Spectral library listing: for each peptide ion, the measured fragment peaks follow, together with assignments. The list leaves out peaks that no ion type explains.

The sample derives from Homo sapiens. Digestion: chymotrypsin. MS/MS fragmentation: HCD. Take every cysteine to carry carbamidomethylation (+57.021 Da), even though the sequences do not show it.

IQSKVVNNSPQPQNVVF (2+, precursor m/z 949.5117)
'214.118': 10 <int. VN>
'216.134': 10 <int. SK>
'226.118': 35 <int. PQ>
'242.150': 22 <b_2>
'265.155': 8 <y_2>
'313.187': 8 <int. VVN>
'329.182': 10 <b_3>
'340.161': 44 <int. PQN>
'439.230': 71 <int. PQNV>
'538.298': 33 <int. PQNVV>
'556.345': 26 <b_5>
'655.413': 39 <b_6>
'664.341': 25 <int. PQPQNV>
'703.377': 50 <y_6>
'767.903': 10 <b_14++>
'769.457': 12 <b_7>
'808.925': 18 <b_15-NH3++>
'817.436': 21 <b_15++>
'883.498': 18 <b_8>
'928.488': 20 <y_8>
'953.505': 9 <b_9-NH3>
'970.531': 32 <b_9>
'1015.520': 10 <y_9>
'1177.622': 10 <b_11-H2O>
'1178.616': 30 <b_11-NH3>
'1195.642': 100 <b_11>
'1420.753': 8 <b_13>
Chance of being right: 99%